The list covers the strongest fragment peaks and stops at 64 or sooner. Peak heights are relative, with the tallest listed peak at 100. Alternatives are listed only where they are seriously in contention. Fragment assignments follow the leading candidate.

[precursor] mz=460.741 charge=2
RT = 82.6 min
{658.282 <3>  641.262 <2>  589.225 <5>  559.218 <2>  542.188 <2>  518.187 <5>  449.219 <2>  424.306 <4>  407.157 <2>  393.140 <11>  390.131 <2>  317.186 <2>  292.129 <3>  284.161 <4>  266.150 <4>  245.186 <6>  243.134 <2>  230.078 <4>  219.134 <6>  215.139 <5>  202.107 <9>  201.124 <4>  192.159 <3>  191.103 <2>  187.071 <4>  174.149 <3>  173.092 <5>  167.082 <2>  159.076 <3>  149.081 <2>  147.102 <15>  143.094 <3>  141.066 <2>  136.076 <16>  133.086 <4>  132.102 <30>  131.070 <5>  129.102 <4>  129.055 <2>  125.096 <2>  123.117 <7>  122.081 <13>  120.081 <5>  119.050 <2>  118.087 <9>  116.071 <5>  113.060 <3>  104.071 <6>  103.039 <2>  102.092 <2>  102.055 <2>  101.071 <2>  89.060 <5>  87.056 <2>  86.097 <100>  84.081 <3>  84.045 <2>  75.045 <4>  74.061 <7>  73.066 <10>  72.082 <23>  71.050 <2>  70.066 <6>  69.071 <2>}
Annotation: imm P = 70.07, imm V = 72.08, imm L/I = 86.10, a1 = 87.06, y1 = 132.10, imm Y = 136.08, b2 = 230.08, y2 = 245.19, int(PSV-18) = 266.15, int(PSV) = 284.16, b3 = 393.14, b5-18 = 559.22, b6-18 = 658.28
What it could be:
1) NDYPSVIL (0.80)
2) none of these (0.20)

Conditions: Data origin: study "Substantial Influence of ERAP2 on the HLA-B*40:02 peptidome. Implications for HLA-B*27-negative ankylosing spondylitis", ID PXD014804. The sample material stems from Homo sapiens. Conditions of this sample: strain: HMy2.C1R transfected with HLA-B*40:02; material: B lymphoblastoid cells; extract: HLA class I-bound peptides (W6/32 immunoaffinity, acid elution). Protease digestion: not performed. The fragmentation method was HCD, and the measurements were made on Q Exactive.